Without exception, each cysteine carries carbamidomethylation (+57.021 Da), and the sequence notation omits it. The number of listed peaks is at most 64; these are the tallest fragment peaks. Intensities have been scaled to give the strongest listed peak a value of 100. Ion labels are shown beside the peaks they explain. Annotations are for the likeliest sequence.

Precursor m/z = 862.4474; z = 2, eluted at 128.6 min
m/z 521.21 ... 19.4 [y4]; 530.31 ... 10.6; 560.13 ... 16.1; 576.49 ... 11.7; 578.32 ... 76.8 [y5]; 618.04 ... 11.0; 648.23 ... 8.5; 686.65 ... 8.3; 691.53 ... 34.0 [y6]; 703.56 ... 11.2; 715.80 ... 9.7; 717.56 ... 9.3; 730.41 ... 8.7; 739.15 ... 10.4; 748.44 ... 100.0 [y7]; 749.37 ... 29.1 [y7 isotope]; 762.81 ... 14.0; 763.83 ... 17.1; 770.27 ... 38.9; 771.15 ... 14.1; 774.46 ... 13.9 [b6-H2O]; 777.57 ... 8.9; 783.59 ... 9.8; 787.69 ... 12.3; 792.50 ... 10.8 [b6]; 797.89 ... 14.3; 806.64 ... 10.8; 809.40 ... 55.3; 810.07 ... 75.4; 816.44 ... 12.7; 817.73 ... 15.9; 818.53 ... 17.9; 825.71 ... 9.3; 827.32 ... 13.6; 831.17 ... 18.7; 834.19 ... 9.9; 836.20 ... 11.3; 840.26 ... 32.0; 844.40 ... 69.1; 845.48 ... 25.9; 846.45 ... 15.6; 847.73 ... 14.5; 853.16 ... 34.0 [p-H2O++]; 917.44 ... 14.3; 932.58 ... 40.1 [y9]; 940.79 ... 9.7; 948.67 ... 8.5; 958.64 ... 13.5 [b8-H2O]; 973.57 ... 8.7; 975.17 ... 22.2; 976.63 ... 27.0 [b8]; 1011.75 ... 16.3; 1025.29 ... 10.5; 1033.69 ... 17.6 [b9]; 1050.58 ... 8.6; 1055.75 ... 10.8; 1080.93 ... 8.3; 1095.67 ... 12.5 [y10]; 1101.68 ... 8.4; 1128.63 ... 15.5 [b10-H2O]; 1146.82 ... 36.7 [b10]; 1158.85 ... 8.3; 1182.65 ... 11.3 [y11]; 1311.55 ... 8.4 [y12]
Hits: {"LLWESYALGIGTNMR": "very strong"}
Chemical formula: C78H122N20O22S; Share of listed intensity explained: 39%; Backbone bonds with an ion: 8 of 14; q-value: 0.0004; Protein: Bifunctional ligase/repressor BirA (birA, P0CI75); Position in protein: 271-285; Protein's organism: Bacillus subtilis; Measured neutral mass: 1722.880 Da

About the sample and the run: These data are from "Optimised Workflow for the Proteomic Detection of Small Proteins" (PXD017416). Species: Bacillus subtilis subsp. subtilis str. 168. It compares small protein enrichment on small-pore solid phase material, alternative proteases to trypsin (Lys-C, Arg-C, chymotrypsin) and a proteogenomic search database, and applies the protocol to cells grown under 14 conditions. Sample details: strain: 168 trp+; material: cells; extract: trypsin digest; method: LTQ Orbitrap Elite, CID. The peptides come from proteins digested with trypsin. Method used for fragmentation: CID. Fragment m/z values are accurate only to about 0.5.